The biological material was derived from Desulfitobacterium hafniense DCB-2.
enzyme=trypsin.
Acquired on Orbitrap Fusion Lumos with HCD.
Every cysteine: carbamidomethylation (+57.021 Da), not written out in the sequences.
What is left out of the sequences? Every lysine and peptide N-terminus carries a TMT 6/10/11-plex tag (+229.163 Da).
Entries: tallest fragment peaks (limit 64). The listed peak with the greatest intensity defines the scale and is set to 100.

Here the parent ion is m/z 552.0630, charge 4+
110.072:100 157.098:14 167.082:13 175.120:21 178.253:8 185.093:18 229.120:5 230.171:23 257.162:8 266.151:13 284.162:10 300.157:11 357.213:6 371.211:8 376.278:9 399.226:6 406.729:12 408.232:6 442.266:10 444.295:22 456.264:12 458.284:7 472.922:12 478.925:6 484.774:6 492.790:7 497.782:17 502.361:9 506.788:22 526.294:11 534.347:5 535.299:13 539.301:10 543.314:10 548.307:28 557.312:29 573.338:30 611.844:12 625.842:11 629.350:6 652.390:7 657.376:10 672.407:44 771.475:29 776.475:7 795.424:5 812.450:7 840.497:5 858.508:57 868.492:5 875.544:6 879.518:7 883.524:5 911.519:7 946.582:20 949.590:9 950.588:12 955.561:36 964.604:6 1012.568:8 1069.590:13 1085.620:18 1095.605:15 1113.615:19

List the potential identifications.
{"RPEEAVTTHPSVVEAVVR": "99%"}

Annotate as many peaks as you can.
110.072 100 H immonium
157.098 14 int(PS-CO)
167.082 13 int(PS-H2O)
175.120 21 y1
178.253 8 ?
185.093 18 int(PS)
229.120 5 int(VE)
230.171 23 whole tag
257.162 8 y2-NH3
266.151 13 int(PSV-H2O)
284.162 10 int(PSV)
300.157 11 int(EAV)
357.213 6 ?
371.211 8 b4++
376.278 9 ?
399.226 6 int(VVEA)
406.729 12 b5++
408.232 6 ?
442.266 10 ?
444.295 22 y4
456.264 12 b6++
458.284 7 ?
472.922 12 ?
478.925 6 b11+++
484.774 6 ?
492.790 7 ?
497.782 17 b7-H2O++
502.361 9 ?
506.788 22 b7++
526.294 11 ?
534.347 5 ?
535.299 13 ?
539.301 10 ?
543.314 10 ?
548.307 28 b8-H2O++
557.312 29 b8++
573.338 30 y5
611.844 12 ?
625.842 11 b9++
629.350 6 ?
652.390 7 ?
657.376 10 ?
672.407 44 y6
771.475 29 y7
776.475 7 ?
795.424 5 b5-NH3
812.450 7 b5
840.497 5 y8-H2O
858.508 57 y8
868.492 5 ?
875.544 6 ?
879.518 7 ?
883.524 5 a6
911.519 7 b6
946.582 20 ?
949.590 9 ?
950.588 12 ?
955.561 36 y9
964.604 6 ?
1012.568 8 b7
1069.590 13 ?
1085.620 18 a8
1095.605 15 b8-H2O
1113.615 19 b8